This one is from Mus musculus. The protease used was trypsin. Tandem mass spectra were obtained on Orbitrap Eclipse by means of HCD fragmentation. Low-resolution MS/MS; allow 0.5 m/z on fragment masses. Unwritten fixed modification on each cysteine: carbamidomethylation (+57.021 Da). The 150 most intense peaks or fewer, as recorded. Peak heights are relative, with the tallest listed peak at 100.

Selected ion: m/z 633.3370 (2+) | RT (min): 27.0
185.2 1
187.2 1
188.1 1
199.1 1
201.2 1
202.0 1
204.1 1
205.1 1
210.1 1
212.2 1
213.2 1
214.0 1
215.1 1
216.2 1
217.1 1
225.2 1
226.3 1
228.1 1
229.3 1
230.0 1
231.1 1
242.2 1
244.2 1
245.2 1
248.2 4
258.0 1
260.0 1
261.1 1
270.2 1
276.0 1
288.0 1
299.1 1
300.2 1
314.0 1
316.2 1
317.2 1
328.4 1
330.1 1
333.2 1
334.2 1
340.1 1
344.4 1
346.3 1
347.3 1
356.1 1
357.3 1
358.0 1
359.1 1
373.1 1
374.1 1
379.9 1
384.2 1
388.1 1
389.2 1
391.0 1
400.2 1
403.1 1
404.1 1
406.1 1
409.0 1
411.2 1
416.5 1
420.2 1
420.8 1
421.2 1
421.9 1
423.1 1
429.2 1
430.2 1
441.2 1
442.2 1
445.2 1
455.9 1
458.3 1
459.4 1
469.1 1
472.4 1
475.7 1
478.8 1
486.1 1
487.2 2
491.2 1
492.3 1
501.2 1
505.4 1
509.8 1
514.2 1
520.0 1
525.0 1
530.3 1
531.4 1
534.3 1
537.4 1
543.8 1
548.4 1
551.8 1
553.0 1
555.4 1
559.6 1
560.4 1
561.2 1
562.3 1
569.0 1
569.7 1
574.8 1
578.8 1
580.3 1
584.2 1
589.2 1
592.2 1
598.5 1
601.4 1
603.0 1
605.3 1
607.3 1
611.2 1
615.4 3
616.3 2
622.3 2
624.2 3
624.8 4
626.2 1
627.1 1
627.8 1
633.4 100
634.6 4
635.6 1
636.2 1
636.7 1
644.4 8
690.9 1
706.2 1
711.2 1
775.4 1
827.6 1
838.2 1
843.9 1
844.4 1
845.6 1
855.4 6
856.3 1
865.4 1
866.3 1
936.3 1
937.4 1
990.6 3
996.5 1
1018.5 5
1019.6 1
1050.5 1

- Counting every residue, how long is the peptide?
  10 residues in total.

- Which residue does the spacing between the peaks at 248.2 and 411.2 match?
  The residue matching the gap of 163.0 is tyrosine (Y), residue mass 163.1.

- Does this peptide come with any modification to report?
  The answer is no.

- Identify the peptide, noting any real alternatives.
  * RLCTLPNYTK	99%

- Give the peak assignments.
  242.2 (a2) | 248.2 (y2) | 270.2 (b2) | 411.2 (y3) | 430.2 (b3) | 514.2 (b4-17) | 531.4 (b4) | 605.3 (y5-17) | 622.3 (y5) | 624.8 (p-18^2) | 644.4 (b5) | 855.4 (b7) | 856.3 (b7 13C) | 996.5 (y8) | 1018.5 (b8) | 1019.6 (b8 13C)

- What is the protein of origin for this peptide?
  Structural maintenance of chromosomes flexible hinge domain-containing protein 1 (Smchd1, Q6P5D8), residues 1709 to 1718.

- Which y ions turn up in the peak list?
  y2, y3, y5 and y8.

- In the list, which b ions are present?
  b2, b3, b4, b5, b7 and b8.